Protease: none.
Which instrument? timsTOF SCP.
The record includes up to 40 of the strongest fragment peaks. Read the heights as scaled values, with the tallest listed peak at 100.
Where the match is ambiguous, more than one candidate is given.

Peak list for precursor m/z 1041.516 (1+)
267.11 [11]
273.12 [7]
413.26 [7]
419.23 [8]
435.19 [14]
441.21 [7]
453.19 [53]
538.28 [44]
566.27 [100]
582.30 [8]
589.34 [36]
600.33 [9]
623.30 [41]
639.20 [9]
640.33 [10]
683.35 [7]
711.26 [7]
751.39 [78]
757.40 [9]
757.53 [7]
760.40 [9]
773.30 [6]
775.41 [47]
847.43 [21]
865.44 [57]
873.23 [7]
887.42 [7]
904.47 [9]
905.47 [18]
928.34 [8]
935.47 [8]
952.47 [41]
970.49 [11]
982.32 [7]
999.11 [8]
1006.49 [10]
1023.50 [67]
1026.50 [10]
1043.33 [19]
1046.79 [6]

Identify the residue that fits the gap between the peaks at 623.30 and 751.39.
The observed gap, 128.09, agrees with the residue mass of lysine (K), 128.09.

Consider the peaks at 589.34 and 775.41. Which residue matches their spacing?
They sit 186.07 apart, and that matches tryptophan (W) (residue mass 186.08).

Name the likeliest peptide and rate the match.
HEWIGKNSA
Probability correct: 0.99

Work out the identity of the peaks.
566.27: b4; 751.39: b6; 1023.50: precursor-H2O; 865.44: b7; 453.19: b3; 775.41: y7; 538.28: a4; 623.30: b5; 952.47: b8; 589.34: y6; 847.43: b7-H2O; 267.11: b2; 757.40: y7-H2O; 904.47: y8; 419.23: y4; 273.12: y3-H2O; 887.42: y8-NH3

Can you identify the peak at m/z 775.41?
Assignment for m/z 775.41: y7, i.e. the last 7 residues (WIGKNSA), charge 1+.

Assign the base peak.
That's b4 at m/z 566.27, in other words the first 4 residues (HEWI), charge 1+.

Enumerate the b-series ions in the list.
b2, b3, b4, b5, b6, b7 and b8.

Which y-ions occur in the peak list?
y4, y6, y7 and y8.